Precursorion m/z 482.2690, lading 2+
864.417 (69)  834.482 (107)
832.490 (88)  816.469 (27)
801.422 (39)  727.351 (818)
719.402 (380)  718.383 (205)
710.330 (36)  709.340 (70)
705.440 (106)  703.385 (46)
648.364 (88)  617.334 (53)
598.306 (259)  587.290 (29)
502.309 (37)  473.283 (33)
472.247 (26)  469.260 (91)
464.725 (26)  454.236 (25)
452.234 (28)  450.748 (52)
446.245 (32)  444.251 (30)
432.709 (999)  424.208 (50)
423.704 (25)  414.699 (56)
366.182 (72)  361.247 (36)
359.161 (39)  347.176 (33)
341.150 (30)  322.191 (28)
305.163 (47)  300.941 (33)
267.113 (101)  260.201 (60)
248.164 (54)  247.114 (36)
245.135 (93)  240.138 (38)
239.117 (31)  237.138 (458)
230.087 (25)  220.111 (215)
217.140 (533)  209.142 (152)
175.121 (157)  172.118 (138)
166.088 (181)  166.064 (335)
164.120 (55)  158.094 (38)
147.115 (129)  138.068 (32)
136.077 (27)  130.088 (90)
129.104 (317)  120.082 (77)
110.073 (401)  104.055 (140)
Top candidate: MLAGTEITK
Confidence: 99%
Close rivals: nothing close
Calculated monoisotopic mass: 962.5107 Da | Mass error: +13.2 ppm | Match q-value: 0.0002 | Residues whose order the peaks leave open: G4-E6
Fragment ions:
y(1) +K 147.115
y(2) +T 248.164
y(3) +I 361.247
y(6) +GTE 648.364
y(7) +A 719.402
y(8) +L 832.490
b(2) +ML 245.135
y(1)-H2O 129.104
y(1)-NH3 130.088
y(4)-NH3++ 237.138
a(2) 217.140
int(AGTE) 359.161
immonium M 104.055

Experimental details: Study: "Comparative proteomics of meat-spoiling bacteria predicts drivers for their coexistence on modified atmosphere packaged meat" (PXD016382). The sample: material: bacterial cells; medium: meat simulation medium; time: exponential growth phase. Digestion of the proteins employed trypsin. Fragmentation: HCD; instrument: Q Exactive HF-X.